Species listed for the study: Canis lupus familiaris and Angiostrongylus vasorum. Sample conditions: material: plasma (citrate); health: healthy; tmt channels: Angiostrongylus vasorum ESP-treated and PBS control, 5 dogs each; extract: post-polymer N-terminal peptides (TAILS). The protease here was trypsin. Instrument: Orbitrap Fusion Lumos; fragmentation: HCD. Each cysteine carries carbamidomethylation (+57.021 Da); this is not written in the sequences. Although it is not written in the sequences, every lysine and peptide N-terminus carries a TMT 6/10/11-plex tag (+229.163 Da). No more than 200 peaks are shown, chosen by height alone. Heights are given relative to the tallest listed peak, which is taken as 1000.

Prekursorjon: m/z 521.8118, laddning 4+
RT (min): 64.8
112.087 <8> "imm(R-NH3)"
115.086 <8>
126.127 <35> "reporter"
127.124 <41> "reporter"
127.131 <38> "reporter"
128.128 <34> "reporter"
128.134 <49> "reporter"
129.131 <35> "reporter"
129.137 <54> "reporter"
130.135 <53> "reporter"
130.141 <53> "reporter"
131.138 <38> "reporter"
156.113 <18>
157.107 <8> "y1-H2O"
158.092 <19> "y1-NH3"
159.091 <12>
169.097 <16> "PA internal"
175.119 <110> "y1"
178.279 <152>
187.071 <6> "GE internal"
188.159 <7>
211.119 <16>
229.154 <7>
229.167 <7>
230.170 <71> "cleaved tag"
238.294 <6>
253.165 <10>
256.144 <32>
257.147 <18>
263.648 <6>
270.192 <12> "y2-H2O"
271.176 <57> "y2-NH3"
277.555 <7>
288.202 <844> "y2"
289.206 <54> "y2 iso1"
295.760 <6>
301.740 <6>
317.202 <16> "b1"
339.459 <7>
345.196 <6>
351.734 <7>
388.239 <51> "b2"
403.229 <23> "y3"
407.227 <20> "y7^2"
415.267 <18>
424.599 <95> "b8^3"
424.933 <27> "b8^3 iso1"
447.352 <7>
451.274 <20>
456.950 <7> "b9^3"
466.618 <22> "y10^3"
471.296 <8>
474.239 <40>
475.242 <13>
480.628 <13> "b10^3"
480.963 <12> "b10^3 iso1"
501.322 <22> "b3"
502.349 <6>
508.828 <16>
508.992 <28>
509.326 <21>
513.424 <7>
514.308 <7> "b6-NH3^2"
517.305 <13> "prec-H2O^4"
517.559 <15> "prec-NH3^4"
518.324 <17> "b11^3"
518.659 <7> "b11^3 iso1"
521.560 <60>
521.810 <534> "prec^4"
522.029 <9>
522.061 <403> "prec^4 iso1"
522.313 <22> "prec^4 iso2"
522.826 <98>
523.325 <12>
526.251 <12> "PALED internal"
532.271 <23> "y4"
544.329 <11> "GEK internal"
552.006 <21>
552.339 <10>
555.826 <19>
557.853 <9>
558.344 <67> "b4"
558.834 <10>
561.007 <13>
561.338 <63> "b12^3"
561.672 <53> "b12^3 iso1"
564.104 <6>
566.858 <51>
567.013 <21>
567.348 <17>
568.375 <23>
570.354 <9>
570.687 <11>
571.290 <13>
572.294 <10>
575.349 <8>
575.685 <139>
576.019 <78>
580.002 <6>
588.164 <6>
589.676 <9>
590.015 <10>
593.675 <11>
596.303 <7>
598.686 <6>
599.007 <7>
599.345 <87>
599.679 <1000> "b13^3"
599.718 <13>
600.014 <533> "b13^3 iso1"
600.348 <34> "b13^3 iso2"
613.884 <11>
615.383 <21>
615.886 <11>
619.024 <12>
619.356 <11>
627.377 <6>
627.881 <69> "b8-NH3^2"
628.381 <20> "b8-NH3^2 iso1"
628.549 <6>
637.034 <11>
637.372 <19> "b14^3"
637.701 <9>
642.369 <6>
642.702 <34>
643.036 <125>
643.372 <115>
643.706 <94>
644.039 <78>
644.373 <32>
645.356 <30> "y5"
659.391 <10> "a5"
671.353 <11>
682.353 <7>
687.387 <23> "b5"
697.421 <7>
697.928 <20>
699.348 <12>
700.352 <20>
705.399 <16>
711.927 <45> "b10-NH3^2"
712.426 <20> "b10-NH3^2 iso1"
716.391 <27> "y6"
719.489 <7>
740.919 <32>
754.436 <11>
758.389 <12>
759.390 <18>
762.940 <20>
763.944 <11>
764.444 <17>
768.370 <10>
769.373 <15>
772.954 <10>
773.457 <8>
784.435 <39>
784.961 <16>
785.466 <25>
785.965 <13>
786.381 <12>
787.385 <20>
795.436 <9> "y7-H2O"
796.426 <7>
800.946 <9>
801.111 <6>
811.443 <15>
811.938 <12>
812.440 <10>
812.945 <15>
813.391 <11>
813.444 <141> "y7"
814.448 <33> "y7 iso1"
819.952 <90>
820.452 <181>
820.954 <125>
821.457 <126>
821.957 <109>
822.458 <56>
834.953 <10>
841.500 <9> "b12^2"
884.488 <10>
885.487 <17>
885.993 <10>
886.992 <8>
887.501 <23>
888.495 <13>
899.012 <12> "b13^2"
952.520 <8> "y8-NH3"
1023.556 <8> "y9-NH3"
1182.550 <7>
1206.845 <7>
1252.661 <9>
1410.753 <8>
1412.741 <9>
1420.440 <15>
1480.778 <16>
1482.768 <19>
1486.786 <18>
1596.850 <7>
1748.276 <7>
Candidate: SALGEKARPALEDLR
Estimated confidence: confident
Modifications: only the fixed ones
Calculated mass: 2083.2155 Da
Matched intensity: 61%
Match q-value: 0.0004
Protein match: Apolipoprotein A-I (APOA1, P02648)
Specificity: one end was not made by the enzyme
Stretches of unproven order: K6-R8